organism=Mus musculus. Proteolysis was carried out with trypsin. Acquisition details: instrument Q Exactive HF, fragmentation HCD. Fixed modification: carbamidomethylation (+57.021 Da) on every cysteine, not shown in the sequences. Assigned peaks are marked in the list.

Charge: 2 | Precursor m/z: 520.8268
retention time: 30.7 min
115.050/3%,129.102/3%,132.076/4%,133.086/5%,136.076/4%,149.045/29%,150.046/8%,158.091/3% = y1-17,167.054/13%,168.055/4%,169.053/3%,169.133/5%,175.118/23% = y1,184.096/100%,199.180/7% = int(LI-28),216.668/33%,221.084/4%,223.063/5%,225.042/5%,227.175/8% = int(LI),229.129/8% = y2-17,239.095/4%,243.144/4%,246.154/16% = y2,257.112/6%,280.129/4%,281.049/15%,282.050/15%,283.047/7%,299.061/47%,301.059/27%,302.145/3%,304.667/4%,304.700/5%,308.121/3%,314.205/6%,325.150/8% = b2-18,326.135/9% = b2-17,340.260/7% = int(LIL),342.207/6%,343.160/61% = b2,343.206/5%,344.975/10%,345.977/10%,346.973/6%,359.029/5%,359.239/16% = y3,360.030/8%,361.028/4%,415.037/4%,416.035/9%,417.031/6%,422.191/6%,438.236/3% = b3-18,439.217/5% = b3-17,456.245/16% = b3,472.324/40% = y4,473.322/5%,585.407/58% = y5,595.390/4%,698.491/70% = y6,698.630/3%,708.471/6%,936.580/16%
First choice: NK[+100.0160]LILIAR
Assignment confidence: 99%
Alternative assignments: none found
Mods: succinylation on K2; Molecular formula: C47H85N13O13; Monoisotopic mass: 1039.6390 Da; Error: +0.1 ppm; Explained intensity: 42%; Cleavages seen: 6 of 7; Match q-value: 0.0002; Species: Mus musculus; Residues whose order the peaks leave open: N1-K2